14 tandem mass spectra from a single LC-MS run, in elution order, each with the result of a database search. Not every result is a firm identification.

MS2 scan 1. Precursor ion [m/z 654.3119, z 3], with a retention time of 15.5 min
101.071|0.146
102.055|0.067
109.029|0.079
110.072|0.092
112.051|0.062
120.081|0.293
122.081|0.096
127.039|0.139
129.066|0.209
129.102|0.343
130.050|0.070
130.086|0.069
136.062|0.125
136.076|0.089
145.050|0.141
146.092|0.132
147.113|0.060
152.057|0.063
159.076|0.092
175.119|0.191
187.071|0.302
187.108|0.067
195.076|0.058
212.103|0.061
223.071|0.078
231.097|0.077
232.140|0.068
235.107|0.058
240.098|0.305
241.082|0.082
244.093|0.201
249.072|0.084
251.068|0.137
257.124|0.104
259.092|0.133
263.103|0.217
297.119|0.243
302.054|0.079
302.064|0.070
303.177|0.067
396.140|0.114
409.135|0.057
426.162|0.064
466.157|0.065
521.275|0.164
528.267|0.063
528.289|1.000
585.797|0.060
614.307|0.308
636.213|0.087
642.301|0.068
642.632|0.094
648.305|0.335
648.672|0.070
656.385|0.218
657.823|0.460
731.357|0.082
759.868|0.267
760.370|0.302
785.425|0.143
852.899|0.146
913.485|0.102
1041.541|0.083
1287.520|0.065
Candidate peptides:
1. QQGEGFSGEGAQQ(+0.98)KPQAGR	0.95
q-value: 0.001
Identified fragments: y5 528.29; y13++ 657.82; precursor-H2O+++ 648.31; y12++ 614.31; b2-NH3 240.10; int(GE) 187.07; y15++ 13C 760.37; F immonium 120.08; y15++ 759.87; b3-NH3 297.12; y6 656.39; int(GA) 129.07; int(GEG) 244.09; y1 175.12; y10++ 521.28; y17++ 852.90; a1 101.07; y7 785.43; b2 257.12; y8 913.49; int(GE-CO) 159.08; y10 1041.54; y14++ 731.36; y2 232.14; E immonium 102.06; y3 303.18; b13-H2O 1287.52; b4-NH3 426.16; y11++ 585.80; int(FS) 235.11

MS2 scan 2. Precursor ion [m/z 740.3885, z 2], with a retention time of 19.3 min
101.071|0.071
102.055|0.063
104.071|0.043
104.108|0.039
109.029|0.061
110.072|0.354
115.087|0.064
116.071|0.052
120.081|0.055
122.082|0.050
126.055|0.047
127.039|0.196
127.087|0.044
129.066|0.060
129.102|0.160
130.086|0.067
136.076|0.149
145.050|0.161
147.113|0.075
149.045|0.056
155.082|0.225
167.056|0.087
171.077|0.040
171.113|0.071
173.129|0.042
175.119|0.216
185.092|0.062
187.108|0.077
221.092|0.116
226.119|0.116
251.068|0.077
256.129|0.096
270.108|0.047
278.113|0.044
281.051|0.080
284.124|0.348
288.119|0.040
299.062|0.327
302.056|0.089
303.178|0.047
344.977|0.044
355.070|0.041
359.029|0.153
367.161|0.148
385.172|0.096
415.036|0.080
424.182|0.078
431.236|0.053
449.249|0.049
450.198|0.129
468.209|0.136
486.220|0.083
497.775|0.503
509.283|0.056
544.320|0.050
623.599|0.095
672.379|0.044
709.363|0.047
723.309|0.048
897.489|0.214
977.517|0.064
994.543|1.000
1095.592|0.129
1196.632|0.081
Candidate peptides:
1. PGETTPPQQLQQR	0.99
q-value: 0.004
Identified fragments: y8 994.54; y8++ 497.78; b3 284.12; b2 155.08; y1 175.12; y7 897.49; b4-H2O 367.16; b5-H2O 468.21; y9 1095.59; int(PQ) 226.12; b4 385.17; a3 256.13; b5 486.22; y10 1196.63; Q immonium 101.07; y8-NH3 977.52; E immonium 102.06; y3 431.24; y4 544.32; y7++ 449.25; y2 303.18; int(GET-H2O) 270.11; y5 672.38; a2 127.09; int(GET) 288.12

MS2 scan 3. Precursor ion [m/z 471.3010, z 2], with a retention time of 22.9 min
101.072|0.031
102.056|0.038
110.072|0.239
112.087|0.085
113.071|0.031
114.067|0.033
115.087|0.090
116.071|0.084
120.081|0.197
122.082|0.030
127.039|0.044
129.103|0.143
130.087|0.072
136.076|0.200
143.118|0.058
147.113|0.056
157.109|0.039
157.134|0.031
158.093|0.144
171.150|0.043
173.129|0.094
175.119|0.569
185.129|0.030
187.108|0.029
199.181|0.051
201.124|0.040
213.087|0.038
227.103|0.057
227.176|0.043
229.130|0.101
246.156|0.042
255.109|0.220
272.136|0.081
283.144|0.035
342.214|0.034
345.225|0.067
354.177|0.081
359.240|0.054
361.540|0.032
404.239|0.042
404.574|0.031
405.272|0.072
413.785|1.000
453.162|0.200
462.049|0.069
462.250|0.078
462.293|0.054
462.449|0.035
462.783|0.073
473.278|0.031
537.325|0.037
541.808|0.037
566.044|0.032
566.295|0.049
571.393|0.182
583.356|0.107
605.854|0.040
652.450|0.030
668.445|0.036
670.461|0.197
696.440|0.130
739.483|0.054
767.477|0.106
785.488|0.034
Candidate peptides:
1. N(+0.98)RVVILAR	0.99
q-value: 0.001 | Source protein: Large ribosomal subunit protein eL32 (RPL32, P38061)
Identified fragments: y7++ 413.79; y1 175.12; b2-NH3 255.11; y6 670.46; y5 571.39; y1-NH3 158.09; b6 696.44; b5 583.36; b7 767.48; y2-NH3 229.13; R-NH3 immonium 112.09; b2 272.14; b3-NH3 354.18; precursor-NH3++ 462.78; y7-NH3++ 405.27; y3 359.24; precursor-H2O++ 462.29; a7 739.48; int(IL-CO) 199.18; int(IL) 227.18; y2 246.16; y1-H2O 157.11; a6 668.45; y3-NH3 342.21; int(LA-CO) 157.13; int(LA) 185.13

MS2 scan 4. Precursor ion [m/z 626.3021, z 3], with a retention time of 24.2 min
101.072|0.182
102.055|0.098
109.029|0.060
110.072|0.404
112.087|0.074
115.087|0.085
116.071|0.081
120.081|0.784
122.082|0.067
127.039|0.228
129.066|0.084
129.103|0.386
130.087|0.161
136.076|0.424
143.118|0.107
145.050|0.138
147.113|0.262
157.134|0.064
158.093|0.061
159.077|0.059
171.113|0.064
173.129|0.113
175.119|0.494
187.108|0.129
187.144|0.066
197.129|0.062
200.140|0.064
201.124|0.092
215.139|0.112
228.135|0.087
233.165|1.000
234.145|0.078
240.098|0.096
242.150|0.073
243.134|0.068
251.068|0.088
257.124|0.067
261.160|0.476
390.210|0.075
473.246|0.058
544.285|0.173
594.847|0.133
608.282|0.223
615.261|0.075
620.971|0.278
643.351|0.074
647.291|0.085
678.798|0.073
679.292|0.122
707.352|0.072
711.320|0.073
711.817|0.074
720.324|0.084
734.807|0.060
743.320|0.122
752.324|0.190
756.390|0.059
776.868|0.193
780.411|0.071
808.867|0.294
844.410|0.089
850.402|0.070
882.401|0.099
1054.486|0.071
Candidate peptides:
1. IFLQQ(+0.98)QC(+57.02)NHVAM(+15.99)SQR	0.30
2. IFLQQQ(+0.98)C(+57.02)NHVAM(+15.99)SQR	0.25
3. IFLQ(+0.98)QQC(+57.02)NHVAM(+15.99)SQR	0.25
4. IFLQQQC(+57.02)N(+0.98)HVAM(+15.99)SQR	0.20
Too few site-determining ions to place the modification firmly.
Source protein: Low-molecular-weight glutenin subunit LMW-H6-5-2 (F6M7E1)
Identified fragments under the best match: a2 233.17; F immonium 120.08; y1 175.12; b2 261.16; H immonium 110.07; y13++ 808.87; y5 608.28; y13-CH4SO++ 776.87; y12++ 752.32; Q immonium 101.07; y5-CH4SO 544.29; y11-H2O++ 679.29; y12-H2O++ 743.32; int(VA-CO) 143.12; y14++ 882.40; y7 844.41; y12-CH4SO++ 720.32; y10-NH3++ 615.26; y3 390.21; y6-CH4SO 643.35; R-NH3 immonium 112.09; int(LQ) 242.15; y6 707.35; y7-CH4SO 780.41; y9-CH4SO 1054.49; y14-CH4SO++ 850.40; int(VA) 171.11; y1-NH3 158.09; y4-CH4SO 473.25

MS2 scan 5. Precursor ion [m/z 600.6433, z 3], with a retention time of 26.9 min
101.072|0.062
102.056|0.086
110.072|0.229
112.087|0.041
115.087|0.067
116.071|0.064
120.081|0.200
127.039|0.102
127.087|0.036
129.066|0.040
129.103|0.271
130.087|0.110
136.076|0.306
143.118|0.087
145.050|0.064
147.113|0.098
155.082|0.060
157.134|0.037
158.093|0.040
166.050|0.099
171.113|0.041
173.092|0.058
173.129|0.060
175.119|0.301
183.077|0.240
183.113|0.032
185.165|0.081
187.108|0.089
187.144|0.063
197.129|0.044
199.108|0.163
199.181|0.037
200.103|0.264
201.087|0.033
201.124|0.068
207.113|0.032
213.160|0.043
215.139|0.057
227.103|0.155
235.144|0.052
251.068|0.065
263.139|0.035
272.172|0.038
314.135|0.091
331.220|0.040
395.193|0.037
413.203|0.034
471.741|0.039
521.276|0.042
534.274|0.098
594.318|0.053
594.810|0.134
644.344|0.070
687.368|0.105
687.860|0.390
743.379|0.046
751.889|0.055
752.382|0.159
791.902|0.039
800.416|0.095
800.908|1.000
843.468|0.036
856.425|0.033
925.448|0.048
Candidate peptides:
1. AQPESVFVAGPQ(+0.98)QQ(+0.98)RR	0.35
2. AQPESVFVAGPQQ(+0.98)Q(+0.98)RR	0.35
3. AQPESVFVAGPQ(+0.98)Q(+0.98)QRR	0.25
Too few site-determining ions to place the modification firmly.
Identified fragments under the best match: y14++ 800.91; y12++ 687.86; y1 175.12; b2 200.10; b2-NH3 183.08; F immonium 120.08; int(PE-CO) 199.11; y13++ 752.38; int(PE) 227.10; y10++ 594.81; y14+++ 534.27; int(PES) 314.14; int(SV) 187.11; int(VA-CO) 143.12; E immonium 102.06; y11++ 644.34; Q immonium 101.07; int(GP) 155.08; y8-NH3 925.45; y13-H2O++ 743.38; y9++ 521.28; int(VA) 171.11; R-NH3 immonium 112.09; int(AG) 129.07; y1-NH3 158.09; y2 331.22; y8++ 471.74; y14-H2O++ 791.90; int(GP-CO) 127.09; int(PESV) 413.20; y15-NH3++ 856.43

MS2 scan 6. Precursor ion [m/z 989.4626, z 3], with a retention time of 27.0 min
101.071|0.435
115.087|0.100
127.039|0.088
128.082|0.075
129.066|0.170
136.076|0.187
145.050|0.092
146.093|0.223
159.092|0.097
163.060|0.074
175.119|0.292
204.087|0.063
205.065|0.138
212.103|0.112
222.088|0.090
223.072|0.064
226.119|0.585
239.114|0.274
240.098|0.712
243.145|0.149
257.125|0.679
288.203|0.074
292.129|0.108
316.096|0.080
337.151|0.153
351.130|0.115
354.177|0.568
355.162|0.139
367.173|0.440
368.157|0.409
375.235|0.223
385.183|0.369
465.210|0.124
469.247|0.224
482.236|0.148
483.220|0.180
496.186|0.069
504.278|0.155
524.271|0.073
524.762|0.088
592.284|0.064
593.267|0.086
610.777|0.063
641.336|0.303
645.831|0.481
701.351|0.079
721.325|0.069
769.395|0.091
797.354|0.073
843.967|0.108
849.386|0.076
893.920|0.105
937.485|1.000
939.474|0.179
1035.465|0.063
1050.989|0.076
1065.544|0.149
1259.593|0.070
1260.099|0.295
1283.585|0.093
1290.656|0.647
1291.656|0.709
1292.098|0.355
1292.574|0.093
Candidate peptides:
1. QQQPQQQWQGM(+15.99)YQ(+0.98)PQQPAQHESIR	0.70
2. QQQPQQQWQ(+0.98)GM(+15.99)YQPQQPAQHESIR	0.15
3. anything else	0.15
Too few site-determining ions to place the modification firmly.
Identified fragments under the best match: y8 937.49; b2-NH3 240.10; y11 13C 1291.66; b2 257.13; y11 1290.66; int(QP) 226.12; int(QQP) 354.18; y11++ 645.83; b3-H2O 367.17; a1 101.07; b3-NH3 368.16; b3 385.18; y5 641.34; y1 175.12; b2-H2O 239.11; y8++ 469.25; y3 375.24; Y immonium 136.08; int(Q(+0.98)PQQ) 483.22; y4 504.28; y9 1065.54; b4 482.24; int(Q(+0.98)PQ) 355.16; int(GM(+15.99)) 205.07; b4-NH3 465.21; y15++ 893.92; W immonium 159.09; y6 769.40; y9-NH3++ 524.76; b5-NH3 593.27; y12-H2O++ 701.35; y17++ 1050.99; b7-NH3 849.39; y2 288.20; y9-H2O++ 524.27; int(QGM(+15.99)Y) 496.19; b6-NH3 721.33; b5-H2O 592.28; b8-NH3 1035.47

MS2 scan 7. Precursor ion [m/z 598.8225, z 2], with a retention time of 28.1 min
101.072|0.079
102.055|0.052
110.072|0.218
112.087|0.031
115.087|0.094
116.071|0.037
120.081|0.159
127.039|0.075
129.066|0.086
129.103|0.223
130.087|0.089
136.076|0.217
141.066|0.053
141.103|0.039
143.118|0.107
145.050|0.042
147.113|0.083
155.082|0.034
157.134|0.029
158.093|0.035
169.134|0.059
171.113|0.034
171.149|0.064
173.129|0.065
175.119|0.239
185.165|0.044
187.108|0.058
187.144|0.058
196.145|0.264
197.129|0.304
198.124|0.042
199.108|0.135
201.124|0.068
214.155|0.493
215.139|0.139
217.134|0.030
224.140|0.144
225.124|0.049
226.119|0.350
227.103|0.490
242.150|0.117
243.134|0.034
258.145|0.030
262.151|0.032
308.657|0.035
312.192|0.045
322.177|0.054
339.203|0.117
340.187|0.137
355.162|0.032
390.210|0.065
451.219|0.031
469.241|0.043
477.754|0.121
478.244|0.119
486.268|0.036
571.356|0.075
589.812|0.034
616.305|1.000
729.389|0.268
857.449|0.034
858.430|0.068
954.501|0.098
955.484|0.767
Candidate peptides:
1. QLPQ(+0.98)IPEQSR	0.99
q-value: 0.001
Identified fragments: y5 616.31; y8 955.48; a2 214.16; int(PQ(+0.98)) 227.10; y6 729.39; y1 175.12; b2-H2O 224.14; int(Q(+0.98)I-CO) 215.14; int(LPQ(+0.98)) 340.19; int(PQ(+0.98)-CO) 199.11; y8++ 478.24; b2 242.15; b3 339.20; a1 101.07; y7 858.43; y3 390.21; b3-NH3 322.18; E immonium 102.06; b2-NH3 225.12; y8-H2O++ 469.24; y5++ 308.66; y1-NH3 158.09; int(Q(+0.98)I) 243.13; precursor-H2O++ 589.81; int(PEQ) 355.16; y2 262.15; R-NH3 immonium 112.09; b4-NH3 451.22

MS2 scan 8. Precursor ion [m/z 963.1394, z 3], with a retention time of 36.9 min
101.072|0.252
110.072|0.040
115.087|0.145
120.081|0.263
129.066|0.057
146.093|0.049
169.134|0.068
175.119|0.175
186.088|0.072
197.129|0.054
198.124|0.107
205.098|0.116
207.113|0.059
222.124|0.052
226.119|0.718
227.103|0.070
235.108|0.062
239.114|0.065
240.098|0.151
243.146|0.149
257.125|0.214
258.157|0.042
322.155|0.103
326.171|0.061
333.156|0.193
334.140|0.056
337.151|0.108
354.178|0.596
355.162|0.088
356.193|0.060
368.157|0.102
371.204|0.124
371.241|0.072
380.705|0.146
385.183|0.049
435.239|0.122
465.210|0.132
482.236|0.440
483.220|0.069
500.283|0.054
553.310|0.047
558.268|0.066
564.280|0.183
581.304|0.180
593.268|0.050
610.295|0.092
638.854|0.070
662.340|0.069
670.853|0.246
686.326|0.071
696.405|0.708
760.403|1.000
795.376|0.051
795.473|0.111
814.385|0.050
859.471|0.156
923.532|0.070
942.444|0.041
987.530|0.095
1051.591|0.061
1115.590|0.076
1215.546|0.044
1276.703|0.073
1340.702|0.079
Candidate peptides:
1. FGQPQQQQGQ(+0.98)SFGQPQQQVPVEIM(+15.99)R	0.50
2. FGQPQQQQGQSFGQ(+0.98)PQQQVPVEIM(+15.99)R	0.20
3. FGQPQQQQGQSFGQPQQQVPVEIM(+15.99)R with an M+1 precursor	0.15
4. anything else	0.15
Either deamidation, or the instrument picked a heavier isotope.
Identified fragments under the best match: y6 760.40; y6-CH4SO 696.41; int(QPQ) 354.18; int(QPQQ) 482.24; F immonium 120.08; Q immonium 101.07; y11++ 670.85; b3 333.16; y4 564.28; int(PQQQV) 581.30; y1 175.12; y7 859.47; y6++ 380.71; y3 435.24; b2 205.10; y7-CH4SO 795.47; y2 322.16; y8 987.53; int(PQQQQ) 610.30; y11 1340.70; y9 1115.59; y11-CH4SO 1276.70; y3-CH4SO 371.24; b6 686.33; y8-CH4SO 923.53; y11-CH4SO++ 638.85; y11-NH3++ 662.34; b5 558.27; int(PVE) 326.17; y9-CH4SO 1051.59; int(QQV) 356.19; y4-CH4SO 500.28; b7 814.39; int(QQQ) 385.18; b11 1215.55; y2-CH4SO 258.16; b8 942.44

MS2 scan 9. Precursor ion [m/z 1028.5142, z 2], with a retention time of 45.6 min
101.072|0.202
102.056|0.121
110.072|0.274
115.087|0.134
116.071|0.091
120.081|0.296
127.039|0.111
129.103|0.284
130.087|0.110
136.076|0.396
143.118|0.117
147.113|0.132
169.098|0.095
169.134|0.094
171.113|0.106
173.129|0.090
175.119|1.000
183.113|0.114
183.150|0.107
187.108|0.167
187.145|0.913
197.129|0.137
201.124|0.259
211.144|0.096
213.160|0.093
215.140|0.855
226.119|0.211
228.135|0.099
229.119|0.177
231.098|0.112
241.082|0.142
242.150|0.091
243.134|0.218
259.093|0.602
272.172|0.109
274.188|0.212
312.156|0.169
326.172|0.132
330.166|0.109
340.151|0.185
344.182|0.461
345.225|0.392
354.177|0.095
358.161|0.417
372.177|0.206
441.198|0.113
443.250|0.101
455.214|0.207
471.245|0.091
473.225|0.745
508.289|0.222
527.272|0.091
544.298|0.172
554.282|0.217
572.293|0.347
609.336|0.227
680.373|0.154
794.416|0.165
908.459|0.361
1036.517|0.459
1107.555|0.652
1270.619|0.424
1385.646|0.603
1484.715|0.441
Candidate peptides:
1. TLEEVVDYAQNNATYAVR	0.99
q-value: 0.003 | Source protein: Zinc-and pH-regulated surface protein (ZPS1, A6ZN59)
Identified fragments: y1 175.12; a2 187.15; b2 215.14; b4 473.23; y10 1107.56; y12 1385.65; int(EE) 259.09; b3 344.18; y9 1036.52; y13 1484.72; y11 1270.62; int(EEV) 358.16; Y immonium 136.08; y3 345.23; y8 908.46; b5 572.29; int(EV-CO) 201.12; y5 609.34; y4 508.29; int(LE) 243.13; y10++ 554.28; y2 274.19; b4-H2O 455.21; int(LEE) 372.18; Q immonium 101.07; int(EEV-H2O) 340.15; int(EV) 229.12; a5 544.30; y7 794.42; y6 680.37; int(EE-H2O) 241.08; b2-H2O 197.13; b3-H2O 326.17; E immonium 102.06; int(AV-CO) 143.12; int(EE-CO) 231.10; int(AV) 171.11; int(LEEV) 471.25

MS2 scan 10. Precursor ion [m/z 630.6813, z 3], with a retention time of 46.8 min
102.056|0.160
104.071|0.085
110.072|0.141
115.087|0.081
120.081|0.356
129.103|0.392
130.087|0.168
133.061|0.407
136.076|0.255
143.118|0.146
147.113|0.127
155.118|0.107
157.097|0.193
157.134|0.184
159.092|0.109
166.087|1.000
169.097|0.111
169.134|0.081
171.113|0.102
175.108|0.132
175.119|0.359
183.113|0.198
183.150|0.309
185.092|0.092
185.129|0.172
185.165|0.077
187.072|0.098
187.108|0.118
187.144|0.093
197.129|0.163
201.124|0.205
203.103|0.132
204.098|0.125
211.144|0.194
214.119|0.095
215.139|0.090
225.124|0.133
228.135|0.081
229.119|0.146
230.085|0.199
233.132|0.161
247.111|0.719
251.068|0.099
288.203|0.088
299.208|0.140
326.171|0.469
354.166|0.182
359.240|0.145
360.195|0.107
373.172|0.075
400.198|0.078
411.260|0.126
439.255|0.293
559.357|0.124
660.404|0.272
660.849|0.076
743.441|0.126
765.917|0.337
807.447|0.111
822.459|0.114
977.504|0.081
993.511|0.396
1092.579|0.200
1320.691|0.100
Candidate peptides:
1. VM(+15.99)LPLDIVSVNNRFEK	0.90
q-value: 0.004
Identified fragments: b2 247.11; int(PLD) 326.17; y8 993.51; y1-H2O 129.10; F immonium 120.08; y13++ 765.92; int(LPLD) 439.26; y9 1092.58; b2-CH4SO 183.11; y1-NH3 130.09; E immonium 102.06; y1 147.11; y14++ 822.46; b3 360.20; y11 1320.69; y11++ 660.85

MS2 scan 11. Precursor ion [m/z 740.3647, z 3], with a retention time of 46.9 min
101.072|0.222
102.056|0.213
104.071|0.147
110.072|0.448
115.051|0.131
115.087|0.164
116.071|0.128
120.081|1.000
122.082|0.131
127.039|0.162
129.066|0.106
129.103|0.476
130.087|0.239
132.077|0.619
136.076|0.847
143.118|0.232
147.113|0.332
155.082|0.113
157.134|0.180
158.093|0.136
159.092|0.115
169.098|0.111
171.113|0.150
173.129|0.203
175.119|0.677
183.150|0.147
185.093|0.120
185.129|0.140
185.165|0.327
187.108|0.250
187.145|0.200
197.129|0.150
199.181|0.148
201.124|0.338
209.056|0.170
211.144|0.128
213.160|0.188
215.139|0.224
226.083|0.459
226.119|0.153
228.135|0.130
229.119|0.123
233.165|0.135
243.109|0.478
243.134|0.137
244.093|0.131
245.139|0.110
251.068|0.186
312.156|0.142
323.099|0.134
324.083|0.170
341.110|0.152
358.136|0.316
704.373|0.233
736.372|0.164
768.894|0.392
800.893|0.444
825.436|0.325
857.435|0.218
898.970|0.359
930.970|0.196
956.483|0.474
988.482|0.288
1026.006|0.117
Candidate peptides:
1. NQDFIEATREPSITFM(+15.99)FR with an M+1 precursor	0.85
2. anything else	0.15
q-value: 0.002
Identified fragments: F immonium 120.08; y1 175.12; b2 243.11; y16-CH4SO++ 956.48; b2-NH3 226.08; y13++ 800.89; y13-CH4SO++ 768.89; y15-CH4SO++ 898.97; y14-CH4SO++ 825.44; b3 358.14; y16++ 988.48; y12-CH4SO++ 704.37; Q immonium 101.07; y14++ 857.44; E immonium 102.06; y15++ 930.97; y12++ 736.37; b3-NH3 341.11; y1-NH3 158.09

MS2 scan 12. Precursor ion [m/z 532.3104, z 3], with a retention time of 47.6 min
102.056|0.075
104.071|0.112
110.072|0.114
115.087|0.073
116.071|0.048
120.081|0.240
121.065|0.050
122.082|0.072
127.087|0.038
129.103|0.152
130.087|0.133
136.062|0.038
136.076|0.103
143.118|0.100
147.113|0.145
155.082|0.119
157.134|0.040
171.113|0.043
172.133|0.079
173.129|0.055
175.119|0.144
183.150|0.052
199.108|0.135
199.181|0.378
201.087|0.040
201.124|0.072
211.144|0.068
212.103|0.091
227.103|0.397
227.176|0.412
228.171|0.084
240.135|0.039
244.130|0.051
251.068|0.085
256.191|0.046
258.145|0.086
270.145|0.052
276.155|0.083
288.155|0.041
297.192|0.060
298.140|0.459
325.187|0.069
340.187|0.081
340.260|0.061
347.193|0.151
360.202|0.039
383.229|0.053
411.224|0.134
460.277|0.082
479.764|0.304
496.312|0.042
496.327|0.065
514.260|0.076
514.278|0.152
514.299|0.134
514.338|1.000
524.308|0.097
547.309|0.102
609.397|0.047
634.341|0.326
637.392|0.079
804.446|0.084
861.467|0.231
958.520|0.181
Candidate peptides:
1. ILLPEAPGGLSSLAEK	0.99
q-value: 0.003
Identified fragments: int(PEA) 298.14; b2 227.18; a2 199.18; y6 634.34; y10++ 479.76; y9 861.47; y10 958.52; y1-H2O 129.10; y3 347.19; y1 147.11; int(LPEA) 411.22; y1-NH3 130.09; y5 547.31; int(PGG) 212.10; y2-H2O 258.15; y8 804.45; y2 276.16; y4 460.28; int(LPE) 340.19; b6 637.39; E immonium 102.06; int(PGGL) 325.19; b3 340.26; int(LSS-H2O) 270.15; a6 609.40; int(LSS) 288.16

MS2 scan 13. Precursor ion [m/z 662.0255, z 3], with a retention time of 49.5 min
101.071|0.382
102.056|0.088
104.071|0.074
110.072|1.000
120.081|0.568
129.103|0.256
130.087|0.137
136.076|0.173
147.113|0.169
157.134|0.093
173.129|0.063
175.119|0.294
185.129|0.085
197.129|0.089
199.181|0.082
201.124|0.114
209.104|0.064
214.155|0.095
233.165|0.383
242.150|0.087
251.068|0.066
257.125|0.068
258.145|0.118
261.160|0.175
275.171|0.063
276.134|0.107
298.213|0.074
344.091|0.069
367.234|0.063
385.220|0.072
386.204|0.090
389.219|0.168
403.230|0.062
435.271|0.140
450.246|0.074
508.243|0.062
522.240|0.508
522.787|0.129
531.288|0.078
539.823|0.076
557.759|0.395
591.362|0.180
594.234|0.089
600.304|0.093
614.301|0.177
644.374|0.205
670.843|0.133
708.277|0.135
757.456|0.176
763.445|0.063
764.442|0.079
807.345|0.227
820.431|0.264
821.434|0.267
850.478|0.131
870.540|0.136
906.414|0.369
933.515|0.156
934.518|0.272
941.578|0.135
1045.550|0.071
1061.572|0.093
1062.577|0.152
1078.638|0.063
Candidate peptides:
1. C(+39.99)EAIHNVVHAIILQQQK	0.70
2. anything else	0.30
Identified fragments: H immonium 110.07; b9++ 522.24; b10++ 557.76; Q immonium 101.07; b8 906.41; y1-H2O 129.10; b7 807.35; y5 644.37; b11++ 614.30; y6 757.46; y1 147.11; int(HAII) 435.27; y1-NH3 130.09; y7 870.54; b6 708.28; y8 941.58; b12++ 670.84; y2-NH3 258.15; int(LQ-CO) 214.16; int(AI-CO) 157.13; y3-NH3 386.20; b5 594.23; E immonium 102.06; int(LQ) 242.15; int(AI) 185.13; y13++ 764.44; y4 531.29; y9++ 539.82; int(AII) 298.21; int(HNVV) 450.25; y3-H2O 385.22; b3 344.09; int(QQ) 257.13; int(HA) 209.10; y9 1078.64; y2 275.17; y3 403.23

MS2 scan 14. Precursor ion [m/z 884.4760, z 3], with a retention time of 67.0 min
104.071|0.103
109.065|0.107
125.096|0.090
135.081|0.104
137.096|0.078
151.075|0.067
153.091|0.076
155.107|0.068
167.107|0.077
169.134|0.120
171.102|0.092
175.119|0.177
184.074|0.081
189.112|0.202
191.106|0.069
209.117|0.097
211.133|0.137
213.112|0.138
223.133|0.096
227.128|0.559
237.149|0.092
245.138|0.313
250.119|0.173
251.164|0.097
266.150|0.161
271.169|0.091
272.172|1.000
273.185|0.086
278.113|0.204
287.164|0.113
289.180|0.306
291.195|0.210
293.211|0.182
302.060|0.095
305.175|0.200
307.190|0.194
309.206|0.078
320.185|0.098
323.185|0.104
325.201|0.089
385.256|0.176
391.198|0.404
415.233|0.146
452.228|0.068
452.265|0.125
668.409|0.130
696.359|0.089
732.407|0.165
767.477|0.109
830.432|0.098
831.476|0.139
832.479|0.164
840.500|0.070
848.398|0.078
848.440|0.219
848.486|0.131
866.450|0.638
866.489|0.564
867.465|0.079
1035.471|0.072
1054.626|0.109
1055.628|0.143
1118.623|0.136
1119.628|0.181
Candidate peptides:
1. NYLLQQC(+57.02)DPVSLVSSLVSM(+15.99)ILPR with an M+3 precursor	0.90
Source protein: Gamma-gliadin (R9XUS2)
Identified fragments: y2 272.17; b3 391.20; b2 278.11; y10 13C 1119.63; y1 175.12; y3 385.26; a2 250.12; y6 732.41; y7 13C 832.48; y10-CH4SO 13C 1055.63; y7 831.48; y10 1118.62; y6-CH4SO 668.41; y10-CH4SO 1054.63; y7-CH4SO 767.48

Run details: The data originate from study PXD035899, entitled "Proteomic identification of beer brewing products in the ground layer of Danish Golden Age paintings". Sample details: material: painting ground layer (canvas). Protease for the digest: trypsin. Instrument: Q Exactive HF; fragmentation: HCD.